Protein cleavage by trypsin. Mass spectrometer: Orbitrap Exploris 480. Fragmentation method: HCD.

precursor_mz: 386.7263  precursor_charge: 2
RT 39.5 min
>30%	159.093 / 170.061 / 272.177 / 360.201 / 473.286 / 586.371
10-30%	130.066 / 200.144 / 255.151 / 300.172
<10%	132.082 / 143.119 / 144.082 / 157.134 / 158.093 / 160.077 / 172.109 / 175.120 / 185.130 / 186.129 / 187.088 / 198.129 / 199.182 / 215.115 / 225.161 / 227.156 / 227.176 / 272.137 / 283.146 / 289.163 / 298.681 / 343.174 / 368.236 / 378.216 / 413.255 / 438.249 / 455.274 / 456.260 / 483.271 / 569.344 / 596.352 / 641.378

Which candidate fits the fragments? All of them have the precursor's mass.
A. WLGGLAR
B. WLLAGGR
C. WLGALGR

The answer is B. Matched b and y ions stand at 4 for A, 7 for B and 4 for C.

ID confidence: 99%
Fragment assignments: y1+ at 175.120, y3+ at 289.163, y4+ at 360.201, y5+ at 473.286, y6+ at 586.371, b2+ at 300.172, b3+ at 413.255, y1-NH3+ at 158.093, y2-NH3+ at 215.115, y3-NH3+ at 272.137, y4-NH3+ at 343.174, y5-NH3+ at 456.260, y6-NH3+ at 569.344, a2+ at 272.177, parent-NH3++ at 378.216, int(LA-CO) at 157.134, int(LA) at 185.130, int(LL-CO) at 199.182, int(LL) at 227.176, imm W at 159.093